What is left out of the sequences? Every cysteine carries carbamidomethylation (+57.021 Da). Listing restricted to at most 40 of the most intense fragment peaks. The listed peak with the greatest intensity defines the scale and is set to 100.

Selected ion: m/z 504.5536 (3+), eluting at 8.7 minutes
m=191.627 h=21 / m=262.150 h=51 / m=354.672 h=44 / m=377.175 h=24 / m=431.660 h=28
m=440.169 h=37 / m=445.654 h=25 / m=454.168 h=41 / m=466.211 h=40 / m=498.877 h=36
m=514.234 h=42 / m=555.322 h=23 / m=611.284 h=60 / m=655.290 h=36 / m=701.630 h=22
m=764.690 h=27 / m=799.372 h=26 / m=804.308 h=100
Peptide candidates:
1) DSSDRENPPHDSR (0.99)
Mods: none; Formula: C58H90N22O26; Theoretical neutral mass: 1510.6397 Da; Mass error: -0.5 ppm; Share of listed intensity explained: 63%; Cleavages seen: 7 of 12; Source protein: Protein Jade-3 (JADE3, Q92613); Residues: 792-804; Neutral mass: 1510.639 Da; Order taken from the database: S3-N7, S12-R13
Ion assignments: 262.150 is y2 | 354.672 is y6^2+ | 377.175 is y3 | 466.211 is y12^3+ | 498.877 is precursor-NH3^3+ | 514.234 is y4 | 611.284 is y5 | 655.290 is y11^2+ | 804.308 is b7

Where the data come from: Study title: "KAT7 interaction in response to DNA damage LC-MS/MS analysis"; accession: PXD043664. Organism of origin: Homo sapiens. The sample: strain: HCT116; material: cells, KAT7 immunoprecipitate; extract: anti-KAT7 immunoprecipitation. The proteins underwent trypsin digestion. Note that the data were acquired on Orbitrap Exploris 480 with HCD fragmentation.